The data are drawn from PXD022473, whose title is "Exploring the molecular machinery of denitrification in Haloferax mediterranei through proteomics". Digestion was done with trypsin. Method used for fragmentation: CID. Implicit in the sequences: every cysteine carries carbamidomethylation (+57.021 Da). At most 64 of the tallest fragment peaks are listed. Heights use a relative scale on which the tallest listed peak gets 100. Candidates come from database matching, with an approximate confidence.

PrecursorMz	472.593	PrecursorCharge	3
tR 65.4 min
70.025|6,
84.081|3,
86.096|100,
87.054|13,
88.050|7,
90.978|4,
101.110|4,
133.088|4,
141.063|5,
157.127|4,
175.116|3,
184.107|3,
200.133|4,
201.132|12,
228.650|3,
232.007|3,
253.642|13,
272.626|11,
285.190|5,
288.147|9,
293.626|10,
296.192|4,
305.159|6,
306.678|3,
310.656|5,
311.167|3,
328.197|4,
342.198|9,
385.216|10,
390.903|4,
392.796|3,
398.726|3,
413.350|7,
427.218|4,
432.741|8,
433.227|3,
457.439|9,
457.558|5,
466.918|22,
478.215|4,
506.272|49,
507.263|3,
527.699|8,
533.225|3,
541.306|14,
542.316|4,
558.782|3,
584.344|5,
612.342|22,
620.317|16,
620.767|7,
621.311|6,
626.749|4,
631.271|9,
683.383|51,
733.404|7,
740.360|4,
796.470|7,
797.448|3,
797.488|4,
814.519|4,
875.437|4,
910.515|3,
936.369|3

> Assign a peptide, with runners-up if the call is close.
RDIVGAAINPFSR
Reliability: 0.99

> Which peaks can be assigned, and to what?
imm L/I 86.096; imm N 87.054; y1 175.116; b3-H2O++ 184.107; y4++ 253.642; b6++ 306.678; y5++ 310.656; b7++ 342.198; b3 385.216; precursor-NH3+++ 466.918; y4 506.272; b5 541.306; b6 612.342; y5 620.317; b7 683.383; y6 733.404; b8 796.470; b9 910.515

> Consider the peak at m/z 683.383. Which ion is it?
m/z 683.383 is labelled b7, which refers to the first 7 residues (RDIVGAA), charge 1+.

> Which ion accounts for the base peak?
For m/z 86.096, the assignment is imm L/I: the immonium ion of leucine or isoleucine.